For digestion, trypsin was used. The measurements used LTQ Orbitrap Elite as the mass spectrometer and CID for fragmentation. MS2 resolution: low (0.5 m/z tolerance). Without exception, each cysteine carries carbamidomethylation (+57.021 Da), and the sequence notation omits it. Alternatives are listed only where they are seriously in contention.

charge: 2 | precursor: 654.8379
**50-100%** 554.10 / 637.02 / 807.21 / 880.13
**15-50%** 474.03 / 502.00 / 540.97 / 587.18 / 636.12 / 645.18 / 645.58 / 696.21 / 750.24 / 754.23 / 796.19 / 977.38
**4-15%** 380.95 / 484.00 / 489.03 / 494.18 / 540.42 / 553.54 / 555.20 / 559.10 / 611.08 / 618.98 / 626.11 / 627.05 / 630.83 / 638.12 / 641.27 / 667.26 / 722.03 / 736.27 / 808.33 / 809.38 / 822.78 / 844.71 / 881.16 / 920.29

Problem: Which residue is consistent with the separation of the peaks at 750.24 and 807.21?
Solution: gap=56.97; residue=glycine (G); residue mass=57.02

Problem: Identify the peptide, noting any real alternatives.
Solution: {"MAEGIGYPVMLK": 0.99}

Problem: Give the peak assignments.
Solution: a5 at 474.03, b5-18 at 484.00, b5 at 502.00, y10^2+ at 554.10, b6 at 559.10, y5 at 587.18, p-18^2+ at 645.58, y6 at 750.24, y7 at 807.21, y7 M+1 at 808.33, y8 at 920.29, y9 at 977.38

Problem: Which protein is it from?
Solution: Pyruvate carboxylase (A4U53_30000, A0A179BG67, Rhizobium leguminosarum), residues 155 to 166 (shared; other genes: 5).

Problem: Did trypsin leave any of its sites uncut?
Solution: Zero.

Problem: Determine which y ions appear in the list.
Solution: y5, y6, y7, y8, y9 and y10.